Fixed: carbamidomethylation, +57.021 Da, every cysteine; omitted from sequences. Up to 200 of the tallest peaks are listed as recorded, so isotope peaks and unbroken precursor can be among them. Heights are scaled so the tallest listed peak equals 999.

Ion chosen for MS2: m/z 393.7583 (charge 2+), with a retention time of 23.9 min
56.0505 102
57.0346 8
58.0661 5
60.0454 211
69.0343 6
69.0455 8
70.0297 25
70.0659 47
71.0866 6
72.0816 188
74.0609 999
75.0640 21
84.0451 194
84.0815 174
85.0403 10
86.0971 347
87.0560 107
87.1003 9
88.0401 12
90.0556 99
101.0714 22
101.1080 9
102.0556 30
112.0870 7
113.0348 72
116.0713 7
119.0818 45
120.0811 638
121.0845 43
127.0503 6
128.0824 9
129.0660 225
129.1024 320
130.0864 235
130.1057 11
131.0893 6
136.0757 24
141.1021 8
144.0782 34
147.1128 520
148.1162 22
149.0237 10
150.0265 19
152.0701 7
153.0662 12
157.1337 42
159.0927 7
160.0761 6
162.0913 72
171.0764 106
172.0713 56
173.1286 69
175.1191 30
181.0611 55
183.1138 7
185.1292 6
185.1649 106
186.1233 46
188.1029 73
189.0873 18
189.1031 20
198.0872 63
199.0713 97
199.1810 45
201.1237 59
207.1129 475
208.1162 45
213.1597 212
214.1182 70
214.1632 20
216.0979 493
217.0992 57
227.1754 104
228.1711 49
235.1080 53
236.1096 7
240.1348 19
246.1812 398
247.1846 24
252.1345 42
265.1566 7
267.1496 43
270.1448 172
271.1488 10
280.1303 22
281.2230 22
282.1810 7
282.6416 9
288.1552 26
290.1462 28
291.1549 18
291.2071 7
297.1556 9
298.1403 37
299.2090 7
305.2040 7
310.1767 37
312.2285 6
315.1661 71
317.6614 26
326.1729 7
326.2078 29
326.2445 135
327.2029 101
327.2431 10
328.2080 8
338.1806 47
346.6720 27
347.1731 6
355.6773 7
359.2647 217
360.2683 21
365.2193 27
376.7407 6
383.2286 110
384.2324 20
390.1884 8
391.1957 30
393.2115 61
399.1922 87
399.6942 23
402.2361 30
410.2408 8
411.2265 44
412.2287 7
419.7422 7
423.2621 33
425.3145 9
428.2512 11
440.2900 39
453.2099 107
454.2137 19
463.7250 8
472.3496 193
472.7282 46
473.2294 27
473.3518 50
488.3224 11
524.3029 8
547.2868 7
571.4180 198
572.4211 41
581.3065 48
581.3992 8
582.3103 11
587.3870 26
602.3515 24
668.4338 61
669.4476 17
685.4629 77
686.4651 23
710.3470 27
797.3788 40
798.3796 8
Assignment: TNVLIVK
Chance of being right: 99%
Lower-ranked matches: none
Mods: none
Elemental formula: C36H67N9O10
Mass error: +1.2 ppm
Share of listed intensity explained: 57%
Protein match: Type IV pilus secretin PilQ (pilQ, Q1D0B4)
Position in protein: 610-616
Species: Myxococcus xanthus
Precursor neutral mass: 785.502 Da
Order not fixed by the main ion series: none
Ion assignments: 147.1128 (y1), 246.1812 (y2), 359.2647 (y3), 472.3496 (y4), 571.4180 (y5), 685.4629 (y6), 216.0979 (b2), 315.1661 (b3), 428.2512 (b4), 129.1024 (y1-H2O), 130.0864 (y1-NH3), 228.1711 (y2-H2O), 668.4338 (y6-NH3), 198.0872 (b2-H2O), 199.0713 (b2-NH3), 297.1556 (b3-H2O), 298.1403 (b3-NH3), 410.2408 (b4-H2O), 411.2265 (b4-NH3), 524.3029 (b5-NH3), 74.0609 (a1), 188.1029 (a2), 185.1649 (int. VL-CO), 186.1233 (int. NV-CO), 199.1810 (int. LI-CO), 213.1597 (int. VL), 214.1182 (int. NV), 227.1754 (int. LI), 326.2445 (int. VLI), 327.2029 (int. NVL), 425.3145 (int. VLIV), 440.2900 (int. NVLI), 72.0816 (imm V), 84.0815 (imm K-NH3), 86.0971 (imm L/I), 87.0560 (imm N), 101.1080 (imm K), 75.0640 (a1 isotope), 87.1003 (imm L/I isotope), 130.1057 (y1-H2O isotope), 131.0893 (y1-NH3 isotope), 148.1162 (y1 isotope), 214.1632 (int. VL isotope), 217.0992 (b2 isotope), 247.1846 (y2 isotope), 328.2080 (int. NVL isotope), 360.2683 (y3 isotope), 412.2287 (b4-NH3 isotope), 473.3518 (y4 isotope), 572.4211 (y5 isotope), 686.4651 (y6 isotope)

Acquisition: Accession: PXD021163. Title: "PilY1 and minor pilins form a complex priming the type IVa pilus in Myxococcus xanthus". Sample source (organism): Myxococcus xanthus DK 1622. Conditions of this sample: strain: DK1622 derivative. The peptides result from digestion with trypsin. MS/MS acquired on Q Exactive.